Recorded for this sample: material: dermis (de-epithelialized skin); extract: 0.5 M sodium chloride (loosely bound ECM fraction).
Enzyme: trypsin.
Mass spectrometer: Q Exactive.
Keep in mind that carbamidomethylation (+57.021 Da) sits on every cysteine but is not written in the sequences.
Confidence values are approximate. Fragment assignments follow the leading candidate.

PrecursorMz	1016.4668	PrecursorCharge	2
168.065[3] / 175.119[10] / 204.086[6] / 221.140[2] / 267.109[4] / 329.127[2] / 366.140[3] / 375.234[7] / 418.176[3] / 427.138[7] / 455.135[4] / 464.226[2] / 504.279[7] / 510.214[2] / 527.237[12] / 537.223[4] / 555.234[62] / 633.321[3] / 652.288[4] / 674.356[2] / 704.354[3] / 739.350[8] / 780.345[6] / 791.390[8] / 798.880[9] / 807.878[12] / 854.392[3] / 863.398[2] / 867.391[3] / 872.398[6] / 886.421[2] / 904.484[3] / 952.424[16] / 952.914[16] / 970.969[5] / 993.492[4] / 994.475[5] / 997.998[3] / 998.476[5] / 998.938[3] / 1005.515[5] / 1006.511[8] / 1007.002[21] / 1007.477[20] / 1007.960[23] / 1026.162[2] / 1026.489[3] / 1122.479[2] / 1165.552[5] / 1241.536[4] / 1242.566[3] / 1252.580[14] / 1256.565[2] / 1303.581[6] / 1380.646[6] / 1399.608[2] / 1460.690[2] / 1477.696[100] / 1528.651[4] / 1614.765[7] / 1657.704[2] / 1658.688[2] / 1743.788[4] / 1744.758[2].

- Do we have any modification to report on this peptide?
  The answer is no.

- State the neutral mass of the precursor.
  From (m/z − 1.00728) × 2 we get 2030.919 Da.

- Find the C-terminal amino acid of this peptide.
  Arginine, symbol R.

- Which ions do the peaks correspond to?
  175.119 (y1 +R) | 375.234 (y3 +SI) | 504.279 (y4 +E) | 633.321 (y5 +E) | 704.354 (y6 +A) | 791.390 (y7 +S) | 904.484 (y8 +L) | 1005.515 (y9 +T) | 1165.552 (y10 +C) | 1252.580 (y11 +S) | 1380.646 (y12 +Q) | 1477.696 (y13 +P) | 739.350 (y13 2+) | 1614.765 (y14 +H) | 807.878 (y14 2+) | 1743.788 (y15 +E) | 872.398 (y15 2+) | 952.424 (y16 2+ +C) | 418.176 (b3 +KCE) | 555.234 (b4 +H) | 652.288 (b5 +P) | 780.345 (b6 +Q) | 867.391 (b7 +S) | 1241.536 (b10 +CTL) | 1399.608 (b12 +SA) | 1528.651 (b13 +E) | 1657.704 (b14 +E) | 1460.690 (y13-NH3) | 798.880 (y14-H2O 2+) | 863.398 (y15-H2O 2+) | 537.223 (b4-H2O) | 527.237 (a4) | 1007.477 (precursor-H2O 2+) | 1007.960 (precursor-NH3 2+) | 267.109 (int EH) | 427.138 (int CEH)

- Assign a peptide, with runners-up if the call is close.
  KCEHPQSCTLSAEESIR (0.99)

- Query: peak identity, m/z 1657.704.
  The ion b14 accounts for m/z 1657.704: the first 14 residues (KCEHPQSCTLSAEE), charge 1+.

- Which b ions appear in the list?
  b3, b4, b5, b6, b7, b10, b12, b13 and b14.

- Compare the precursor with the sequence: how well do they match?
  Since the calculated m/z is 1016.4648, the error works out to +2.0 ppm.